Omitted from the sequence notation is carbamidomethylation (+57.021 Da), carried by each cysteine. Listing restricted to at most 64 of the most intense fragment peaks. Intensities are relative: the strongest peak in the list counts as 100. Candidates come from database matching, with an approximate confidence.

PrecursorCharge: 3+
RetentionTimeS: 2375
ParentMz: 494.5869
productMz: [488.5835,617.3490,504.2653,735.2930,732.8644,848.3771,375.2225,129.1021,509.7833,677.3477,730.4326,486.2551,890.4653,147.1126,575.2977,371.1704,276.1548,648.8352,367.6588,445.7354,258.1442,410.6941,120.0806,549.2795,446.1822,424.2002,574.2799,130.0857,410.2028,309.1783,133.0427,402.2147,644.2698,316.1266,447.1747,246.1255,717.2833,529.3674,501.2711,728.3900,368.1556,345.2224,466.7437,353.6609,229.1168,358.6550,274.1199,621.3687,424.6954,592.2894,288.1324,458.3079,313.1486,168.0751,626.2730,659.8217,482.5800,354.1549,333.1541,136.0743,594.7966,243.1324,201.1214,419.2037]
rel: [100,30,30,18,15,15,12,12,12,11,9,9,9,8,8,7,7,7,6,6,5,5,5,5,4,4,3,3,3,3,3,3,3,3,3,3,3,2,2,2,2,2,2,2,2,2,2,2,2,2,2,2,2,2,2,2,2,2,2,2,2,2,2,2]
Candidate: QGFMKCLLEVEK
Match probability: 99%
Competing matches: none in contention
Modifications: only the fixed ones | Theoretical neutral mass: 1480.7418 Da | Precursor mass error: -2.0 ppm | Share of listed intensity explained: 83%
Peak annotations: 147.1126 [y1], 276.1548 [y2], 375.2225 [y3], 504.2653 [y4], 617.3490 [y5], 309.1783 [y5^2+], 730.4326 [y6], 890.4653 [y7], 445.7354 [y7^2+], 509.7833 [y8^2+], 575.2977 [y9^2+], 648.8352 [y10^2+], 677.3477 [y11^2+], 333.1541 [b3], 592.2894 [b5], 129.1021 [y1-H2O], 130.0857 [y1-NH3], 258.1442 [y2-H2O], 486.2551 [y4-H2O], 501.2711 [y8-NH3^2+], 168.0751 [b2-H2O], 316.1266 [b3-NH3], 446.1822 [b4-H2O], 574.2799 [b5-H2O], 288.1324 [b5-NH3^2+], 735.2930 [b6-NH3], 367.6588 [b6-H2O^2+], 848.3771 [b7-NH3], 424.2002 [b7-H2O^2+], 424.6954 [b7-NH3^2+], 594.7966 [b10-H2O^2+], 488.5835 [precursor-H2O^3+], 201.1214 [EV-CO internal], 229.1168 [EV internal], 243.1324 [LE internal], 246.1255 [CL-CO internal], 274.1199 [CL internal], 402.2147 [KCL internal], 120.0806 [F immonium], 133.0427 [C(cam) immonium]

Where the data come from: Conditions of this sample: run type: standard. Frag. method: HCD. Origin: chemical peptide synthesis.